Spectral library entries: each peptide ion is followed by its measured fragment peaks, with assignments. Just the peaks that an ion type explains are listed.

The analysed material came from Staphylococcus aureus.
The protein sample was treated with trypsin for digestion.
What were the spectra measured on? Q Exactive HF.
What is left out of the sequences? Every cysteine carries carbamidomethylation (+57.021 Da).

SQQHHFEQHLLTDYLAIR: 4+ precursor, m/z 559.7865
• 359.240 / 999 (y3)
• 175.119 / 810 (y1)
• 635.387 / 556 (y5)
• 472.325 / 530 (y4)
• 580.256 / 470 (b9^2)
• 851.464 / 459 (y7)
• 1022.445 / 457 (b8)
• 750.415 / 298 (y6)
• 964.548 / 228 (y8)
• 288.203 / 209 (y2)
• 271.177 / 203 (y2-17)
• 158.093 / 185 (y1-17)
• 636.800 / 182 (b10^2)
• 618.274 / 178 (b5)
• 894.384 / 166 (b7)
• 216.098 / 160 (b2)
Confidence: confident